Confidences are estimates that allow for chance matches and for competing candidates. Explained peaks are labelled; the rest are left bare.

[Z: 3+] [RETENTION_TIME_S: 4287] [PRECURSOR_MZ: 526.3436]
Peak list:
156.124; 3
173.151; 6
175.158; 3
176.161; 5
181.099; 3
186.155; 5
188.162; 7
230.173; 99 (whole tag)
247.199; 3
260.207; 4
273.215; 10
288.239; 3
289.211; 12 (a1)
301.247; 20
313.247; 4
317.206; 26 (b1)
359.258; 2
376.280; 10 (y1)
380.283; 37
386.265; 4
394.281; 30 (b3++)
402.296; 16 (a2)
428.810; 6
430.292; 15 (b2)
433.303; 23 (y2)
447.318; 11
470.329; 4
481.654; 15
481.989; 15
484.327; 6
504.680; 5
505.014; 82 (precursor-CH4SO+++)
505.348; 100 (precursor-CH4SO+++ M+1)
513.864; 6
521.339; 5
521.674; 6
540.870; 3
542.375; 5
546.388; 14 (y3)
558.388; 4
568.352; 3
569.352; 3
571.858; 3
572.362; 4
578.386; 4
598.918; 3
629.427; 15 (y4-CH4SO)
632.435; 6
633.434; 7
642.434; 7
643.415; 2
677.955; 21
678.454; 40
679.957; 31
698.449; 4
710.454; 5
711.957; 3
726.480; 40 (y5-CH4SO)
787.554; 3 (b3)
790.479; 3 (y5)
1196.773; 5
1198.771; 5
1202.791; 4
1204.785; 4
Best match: [TMT6plex]-SLK[TMT6plex]PM[Oxidation]LGK[TMT6plex]
Reliability: 99%
PTMs: a TMT 6/10/11-plex tag on the N-terminus, a TMT 6/10/11-plex tag on K3, oxidation on M5 and a TMT 6/10/11-plex tag on K8
Calculated monoisotopic mass: 1575.9991 Da
Error: +6.3 ppm
Share of listed intensity explained: 57%
Cleavages seen: 6 of 7
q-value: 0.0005
Protein: Uncharacterized protein (Dhaf_3280, B8G2E8)
Position in protein: 306-313
Taxon: Desulfitobacterium hafniense
Residues whose order the peaks leave open: P4-M5

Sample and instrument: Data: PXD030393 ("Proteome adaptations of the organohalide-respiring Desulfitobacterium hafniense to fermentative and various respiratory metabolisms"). The origin of the sample is Desulfitobacterium hafniense DCB-2. Recorded for this sample: strain: DCB-2; material: cells; extract: OFF-Gel peptide fraction; fraction: 12. Proteins were proteolysed with trypsin. The spectra come from Orbitrap Fusion Lumos, and fragmentation was by HCD.